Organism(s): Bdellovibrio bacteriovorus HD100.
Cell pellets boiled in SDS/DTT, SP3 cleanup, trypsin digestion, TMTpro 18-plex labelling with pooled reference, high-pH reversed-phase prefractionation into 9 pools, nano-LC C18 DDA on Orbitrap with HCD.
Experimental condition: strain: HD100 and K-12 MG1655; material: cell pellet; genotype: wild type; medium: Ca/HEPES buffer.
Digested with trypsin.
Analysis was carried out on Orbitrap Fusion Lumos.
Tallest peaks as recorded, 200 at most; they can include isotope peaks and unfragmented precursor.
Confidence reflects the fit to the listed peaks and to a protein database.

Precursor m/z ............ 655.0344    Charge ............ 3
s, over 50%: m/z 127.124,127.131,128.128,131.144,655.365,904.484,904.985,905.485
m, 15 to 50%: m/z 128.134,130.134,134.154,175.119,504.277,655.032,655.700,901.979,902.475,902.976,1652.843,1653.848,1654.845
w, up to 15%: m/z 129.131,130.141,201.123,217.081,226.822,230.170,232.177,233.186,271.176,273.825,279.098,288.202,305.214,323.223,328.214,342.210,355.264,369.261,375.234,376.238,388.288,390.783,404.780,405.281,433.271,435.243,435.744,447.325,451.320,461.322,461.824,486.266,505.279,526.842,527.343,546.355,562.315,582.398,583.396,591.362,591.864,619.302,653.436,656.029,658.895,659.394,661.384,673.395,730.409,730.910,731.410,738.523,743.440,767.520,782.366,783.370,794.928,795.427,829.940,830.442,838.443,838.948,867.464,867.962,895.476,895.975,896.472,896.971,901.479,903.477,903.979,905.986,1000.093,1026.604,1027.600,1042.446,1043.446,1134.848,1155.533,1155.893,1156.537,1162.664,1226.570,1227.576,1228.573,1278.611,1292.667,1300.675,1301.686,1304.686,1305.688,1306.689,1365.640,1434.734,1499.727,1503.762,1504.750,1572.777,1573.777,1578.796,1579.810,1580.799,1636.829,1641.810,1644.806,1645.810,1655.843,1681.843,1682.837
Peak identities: 175.119 [y1] | 288.202 [y2] | 375.234 [y3] | 1226.570 [y10] | 369.261 [b1(2+)] | 794.928 [b8(2+)] | 838.443 [b9(2+)] | 271.176 [y2-NH3] | 829.940 [b9-NH3(2+)] | 655.032 [prec(3+)] | 305.214 [whole tag] | 127.124 [reporter] | 127.131 [reporter] | 128.128 [reporter] | 128.134 [reporter] | 129.131 [reporter] | 130.134 [reporter] | 130.141 [reporter] | 131.144 [reporter] | 134.154 [reporter] | 376.238 [y3 isotope] | 655.365 [prec(3+) isotope] | 655.700 [prec(3+) 2nd isotope] | 656.029 [prec(3+) 3rd isotope] | 795.427 [b8(2+) isotope] | 830.442 [b9-NH3(2+) isotope] | 838.948 [b9(2+) isotope] | 1227.576 [y10 isotope] | 1228.573 [y10 2nd isotope]
Top candidate: (+304.21)-K(+304.21)NHEEEVNSLR (high)
Modifications: a TMTpro tag on the N-terminus and a TMTpro tag on K1
Molecular formula: C71[13C]14H141N21[15N]4O27
Share of listed intensity explained: 45%